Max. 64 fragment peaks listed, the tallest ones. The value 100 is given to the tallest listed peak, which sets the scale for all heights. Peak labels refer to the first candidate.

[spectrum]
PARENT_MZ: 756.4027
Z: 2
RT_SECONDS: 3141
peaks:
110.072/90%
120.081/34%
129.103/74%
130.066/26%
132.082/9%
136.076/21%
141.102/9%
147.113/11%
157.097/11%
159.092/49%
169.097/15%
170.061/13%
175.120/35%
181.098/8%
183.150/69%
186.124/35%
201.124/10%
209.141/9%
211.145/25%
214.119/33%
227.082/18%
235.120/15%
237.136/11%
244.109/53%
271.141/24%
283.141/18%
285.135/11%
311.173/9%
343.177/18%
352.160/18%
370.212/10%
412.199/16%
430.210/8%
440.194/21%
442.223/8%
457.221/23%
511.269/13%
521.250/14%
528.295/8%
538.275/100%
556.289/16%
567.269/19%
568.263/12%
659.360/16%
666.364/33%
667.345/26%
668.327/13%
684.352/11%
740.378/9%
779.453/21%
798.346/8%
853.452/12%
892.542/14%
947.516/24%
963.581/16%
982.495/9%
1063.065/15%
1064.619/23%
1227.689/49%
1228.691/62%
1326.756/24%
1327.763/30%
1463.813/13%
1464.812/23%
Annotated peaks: 147.113 y1; 659.360 y6; 352.160 b3; 740.378 b6; 853.452 b7; 129.103 y1-H2O; 201.124 y2-NH3; 110.072 immonium H; 120.081 immonium F
Suggested sequence: DVHFQLLPVNMAK - 0.90
Mods: none; Backbone bonds with an ion: 4 of 12
Likely co-fragmented peptide: WGVNVQPLSGSPANFHVYTALLKPHER [z=4] - 175.120 y1; 244.109 b2; 343.177 b3; 457.221 b4; 538.275 y4; 556.289 b5; 684.352 b6; 779.453 y6; 892.542 y7; 963.581 y8; 1064.619 y9; 1227.689 y10; 1326.756 y11; 1463.813 y12

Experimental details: The peptides come from proteins digested with trypsin. The method of fragmentation was HCD.